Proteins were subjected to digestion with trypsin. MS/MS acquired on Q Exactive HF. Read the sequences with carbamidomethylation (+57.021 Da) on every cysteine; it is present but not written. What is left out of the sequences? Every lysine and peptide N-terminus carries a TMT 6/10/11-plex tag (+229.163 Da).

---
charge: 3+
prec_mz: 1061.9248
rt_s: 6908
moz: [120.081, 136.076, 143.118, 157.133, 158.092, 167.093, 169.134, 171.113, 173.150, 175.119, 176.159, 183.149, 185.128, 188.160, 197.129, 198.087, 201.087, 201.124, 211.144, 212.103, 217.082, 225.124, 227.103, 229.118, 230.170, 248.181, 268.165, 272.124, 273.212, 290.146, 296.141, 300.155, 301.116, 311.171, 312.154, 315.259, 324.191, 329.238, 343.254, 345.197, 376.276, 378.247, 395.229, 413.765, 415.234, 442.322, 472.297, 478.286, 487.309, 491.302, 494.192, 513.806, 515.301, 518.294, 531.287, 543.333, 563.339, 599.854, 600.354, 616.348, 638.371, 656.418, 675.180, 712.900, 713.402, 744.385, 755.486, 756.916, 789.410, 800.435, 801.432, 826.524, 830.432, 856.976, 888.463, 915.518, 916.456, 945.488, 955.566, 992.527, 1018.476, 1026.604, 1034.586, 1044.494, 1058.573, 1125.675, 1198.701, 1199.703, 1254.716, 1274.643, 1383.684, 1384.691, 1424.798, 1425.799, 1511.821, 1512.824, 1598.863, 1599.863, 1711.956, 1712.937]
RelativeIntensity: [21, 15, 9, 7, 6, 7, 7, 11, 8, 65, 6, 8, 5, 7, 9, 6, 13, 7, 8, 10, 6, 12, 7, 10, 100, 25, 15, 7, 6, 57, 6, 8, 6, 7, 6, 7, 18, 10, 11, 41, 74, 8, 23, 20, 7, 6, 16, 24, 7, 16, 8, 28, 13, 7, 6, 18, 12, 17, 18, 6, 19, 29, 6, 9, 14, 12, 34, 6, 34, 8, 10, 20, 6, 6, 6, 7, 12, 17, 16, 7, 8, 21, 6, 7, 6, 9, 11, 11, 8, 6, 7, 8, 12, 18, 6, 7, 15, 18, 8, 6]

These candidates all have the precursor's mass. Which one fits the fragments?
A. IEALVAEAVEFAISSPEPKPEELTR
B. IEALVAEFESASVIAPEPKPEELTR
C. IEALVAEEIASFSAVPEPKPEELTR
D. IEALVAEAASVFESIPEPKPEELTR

A, sequence IEALVAEAVEFAISSPEPKPEELTR.

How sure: firm, 99%
Ions assigned:
  120.081 imm. F
  158.092 y_1-NH3
  175.119 y_1
  230.170 cleaved tag
  272.124 internal AEA
  300.155 internal VAE
  315.259 a_1
  343.254 b_1
  472.297 b_2
  518.294 y_4
  543.333 b_3
  599.854 y_8^2+
  600.354 y_8^2+ iso1
  656.418 b_4
  712.900 y_10^2+
  713.402 internal KPEE
  744.385 y_6
  755.486 b_5
  826.524 b_6
  955.566 b_7
  1026.604 b_8
  1125.675 b_9
  1198.701 y_8
  1199.703 y_8 iso1
  1254.716 b_10
  1424.798 y_10
  1425.799 y_10 iso1
  1511.821 y_11
  1512.824 y_11 iso1
  1598.863 y_12
  1599.863 y_12 iso1
  1711.956 y_13